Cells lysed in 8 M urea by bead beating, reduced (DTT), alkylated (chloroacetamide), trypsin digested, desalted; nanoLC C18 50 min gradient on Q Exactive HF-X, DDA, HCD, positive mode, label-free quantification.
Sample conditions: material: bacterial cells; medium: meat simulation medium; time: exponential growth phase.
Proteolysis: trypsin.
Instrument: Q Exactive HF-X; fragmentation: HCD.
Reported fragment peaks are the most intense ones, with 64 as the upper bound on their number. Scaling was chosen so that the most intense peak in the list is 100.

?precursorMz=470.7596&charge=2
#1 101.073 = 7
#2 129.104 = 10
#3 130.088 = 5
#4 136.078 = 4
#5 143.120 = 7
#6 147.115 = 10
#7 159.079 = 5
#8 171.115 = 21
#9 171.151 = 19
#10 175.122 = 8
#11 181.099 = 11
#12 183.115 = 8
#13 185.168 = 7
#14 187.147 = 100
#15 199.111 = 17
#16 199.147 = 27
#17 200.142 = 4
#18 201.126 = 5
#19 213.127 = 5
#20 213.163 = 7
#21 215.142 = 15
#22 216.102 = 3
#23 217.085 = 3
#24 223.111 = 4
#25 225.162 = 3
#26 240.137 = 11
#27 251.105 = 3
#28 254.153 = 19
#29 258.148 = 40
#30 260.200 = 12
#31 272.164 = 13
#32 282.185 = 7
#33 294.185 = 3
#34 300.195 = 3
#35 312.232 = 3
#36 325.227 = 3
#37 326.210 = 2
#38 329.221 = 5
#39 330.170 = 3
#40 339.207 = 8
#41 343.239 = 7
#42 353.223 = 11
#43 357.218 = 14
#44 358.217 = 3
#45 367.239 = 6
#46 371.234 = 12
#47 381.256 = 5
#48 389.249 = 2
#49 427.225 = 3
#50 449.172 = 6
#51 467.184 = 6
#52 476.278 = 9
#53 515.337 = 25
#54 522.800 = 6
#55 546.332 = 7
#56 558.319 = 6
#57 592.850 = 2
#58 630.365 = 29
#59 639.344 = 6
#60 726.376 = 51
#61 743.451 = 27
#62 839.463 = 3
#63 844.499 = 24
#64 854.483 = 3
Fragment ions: {"147.12": "y1", "260.20": "y2", "389.25": "y3", "476.28": "y4", "639.34": "y5", "726.38": "y6", "839.46": "y7", "215.14": "b2", "129.10": "y1-H2O", "130.09": "y1-NH3", "371.23": "y3-H2O", "187.15": "a2", "330.17": "SEL internal", "467.18": "SYSE internal", "136.08": "Y immonium"}
Proposed sequence: TLSYSELK
Probability correct: 99%
PTMs: none
Chemical formula: C42H69N9O15
Precursor error: +14.2 ppm
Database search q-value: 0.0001
Precursor neutral mass: 939.505 Da
Order not fixed by the main ion series: none